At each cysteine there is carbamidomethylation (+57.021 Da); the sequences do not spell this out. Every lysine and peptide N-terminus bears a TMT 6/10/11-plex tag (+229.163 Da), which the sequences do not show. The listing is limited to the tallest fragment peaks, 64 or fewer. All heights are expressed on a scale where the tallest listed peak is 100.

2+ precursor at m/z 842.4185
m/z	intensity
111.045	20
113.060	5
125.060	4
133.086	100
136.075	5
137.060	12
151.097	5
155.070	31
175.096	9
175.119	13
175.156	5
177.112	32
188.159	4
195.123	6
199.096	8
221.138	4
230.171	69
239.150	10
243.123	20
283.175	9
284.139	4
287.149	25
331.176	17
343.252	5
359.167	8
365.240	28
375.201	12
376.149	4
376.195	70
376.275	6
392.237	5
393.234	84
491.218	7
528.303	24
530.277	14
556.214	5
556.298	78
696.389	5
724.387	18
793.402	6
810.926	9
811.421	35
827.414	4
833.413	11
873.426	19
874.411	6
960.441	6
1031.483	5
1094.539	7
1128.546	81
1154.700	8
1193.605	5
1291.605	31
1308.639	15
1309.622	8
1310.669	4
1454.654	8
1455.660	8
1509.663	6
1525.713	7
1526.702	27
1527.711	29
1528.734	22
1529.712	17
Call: YYPASPWVDNSR, probability 99%
Modified residues: only the fixed ones; Formula: C75[13C]4H111N18[15N]O22; Theoretical neutral mass: 1682.8256 Da; Precursor error: -1.8 ppm; Explained intensity: 54%; Cleavages seen: 9 of 11; Protein match: Voltage-dependent calcium channel subunit alpha-2/delta-1 (Cacna2d1, O08532); Protein's organism: Mus musculus; Precursor neutral mass: 1682.822 Da
Assignments: b1 (393.234); y10 (1128.546); b2 (556.298); y3 (376.195); cleaved tag (230.171); b5 (811.421); y11 (1291.605); a1 (365.240); a2 (528.303); y7 (873.426); b4 (724.387); b9 (1308.639); y1 (175.119); parent-H2O++ (833.413); y3-NH3 (359.167); y4 (491.218); b7 (1094.539); y8 (960.441); b5-H2O (793.402); imm Y (136.075); b8 (1193.605); y9 (1031.483); a4 (696.389); internal PW (284.139)

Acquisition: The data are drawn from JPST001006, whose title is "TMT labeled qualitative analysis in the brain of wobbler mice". Sampled organism(s): Mus musculus. Brain proteins digested, TMT-labelled, pooled, high-pH reversed-phase fractionated; LC-MS/MS on Q Exactive. Conditions of this sample: material: brain; tmt mix: wobbler and wild type; fraction: 12. Protein cleavage by trypsin. Spectrometer: Q Exactive.